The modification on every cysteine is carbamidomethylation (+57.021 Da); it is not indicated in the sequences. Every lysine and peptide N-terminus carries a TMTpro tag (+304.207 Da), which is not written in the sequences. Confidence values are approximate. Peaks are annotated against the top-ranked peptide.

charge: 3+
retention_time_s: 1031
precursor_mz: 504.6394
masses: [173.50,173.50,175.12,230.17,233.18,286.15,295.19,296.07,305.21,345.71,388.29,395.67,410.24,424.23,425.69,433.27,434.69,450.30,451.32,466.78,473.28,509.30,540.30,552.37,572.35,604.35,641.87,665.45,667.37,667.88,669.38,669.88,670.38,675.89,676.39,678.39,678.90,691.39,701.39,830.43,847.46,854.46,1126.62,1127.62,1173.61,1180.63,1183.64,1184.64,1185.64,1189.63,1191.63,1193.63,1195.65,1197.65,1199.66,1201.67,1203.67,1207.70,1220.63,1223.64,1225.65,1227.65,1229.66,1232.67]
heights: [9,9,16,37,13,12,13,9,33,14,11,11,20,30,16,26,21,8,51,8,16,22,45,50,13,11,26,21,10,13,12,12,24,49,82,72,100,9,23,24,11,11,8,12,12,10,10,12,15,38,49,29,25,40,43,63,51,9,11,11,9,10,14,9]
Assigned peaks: 451.32 [y1 +K] | 552.37 [y2 +T] | 665.45 [y3 +L] | 433.27 [b1 +Q] | 295.19 [b2++ +R] | 847.46 [b4 +EE] | 424.23 [b4++] | 572.35 [b2-NH3] | 701.39 [b3-NH3] | 830.43 [b4-NH3] | 305.21 [cleaved tag]
Rank 1: QREELTK
Conf.: 0.98
Error: -0.0 ppm
Cleavages seen: 5 of 6
Observed mass: 1510.896 Da

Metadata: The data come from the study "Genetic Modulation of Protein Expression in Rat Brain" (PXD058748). The origin of the sample is Rattus norvegicus. Sample details: material: whole brain. The digestion used trypsin. Recorded with HCD fragmentation (instrument: Orbitrap Fusion).